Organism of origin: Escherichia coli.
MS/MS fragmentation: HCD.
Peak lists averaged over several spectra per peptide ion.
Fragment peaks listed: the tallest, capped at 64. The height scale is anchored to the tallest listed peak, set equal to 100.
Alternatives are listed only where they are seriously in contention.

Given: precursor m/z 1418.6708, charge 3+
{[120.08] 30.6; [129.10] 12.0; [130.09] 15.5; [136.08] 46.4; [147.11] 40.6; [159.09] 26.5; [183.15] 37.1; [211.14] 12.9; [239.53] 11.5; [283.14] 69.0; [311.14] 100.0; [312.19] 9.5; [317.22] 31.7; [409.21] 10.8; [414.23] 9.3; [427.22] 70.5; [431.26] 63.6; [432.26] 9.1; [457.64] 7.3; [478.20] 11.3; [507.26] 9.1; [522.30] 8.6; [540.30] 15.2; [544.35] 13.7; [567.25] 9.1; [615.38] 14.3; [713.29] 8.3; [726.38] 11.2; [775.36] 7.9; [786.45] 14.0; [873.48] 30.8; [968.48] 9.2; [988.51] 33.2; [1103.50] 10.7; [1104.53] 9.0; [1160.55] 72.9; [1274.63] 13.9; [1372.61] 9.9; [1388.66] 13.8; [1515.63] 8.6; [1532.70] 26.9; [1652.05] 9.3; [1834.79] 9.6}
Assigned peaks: y1 = 147.11, y3 = 317.22, y4 = 431.26, y5 = 544.35, y6 = 615.38, y8 = 786.45, y9 = 873.48, y10 = 988.51, y12 = 1160.55, y14 = 1388.66, y16 = 1532.70, b2 = 311.14, b4 = 507.26, y1-H2O = 129.10, y1-NH3 = 130.09, y4-NH3 = 414.23, a2 = 283.14, int PI-CO = 183.15, int PI = 211.14, int PIT = 312.19, int PITD = 427.22, int PITDL = 540.30, int PITDLW = 726.38, imm(F) = 120.08, imm(Y) = 136.08, imm(W) = 159.09, y4 isotope = 432.26
Ranking: {"YFVPITDLWGGQLSYIGFTN(+0.98)FDWGSDLGDDSGNAINGIK": "highly likely, 85%", "YFVPITDLWGGQ(+0.98)LSYIGFTNFDWGSDLGDDSGNAINGIK": "less likely, 5%"}
Same sequence; the site is what is uncertain.
Monoisotopic mass: 4252.9906 Da | Explained intensity: 84% | Backbone bonds with an ion: 13 of 38 | Source protein: Nucleoside-specific channel-forming protein Tsx (tsx, P0A927) | Residues: 191-229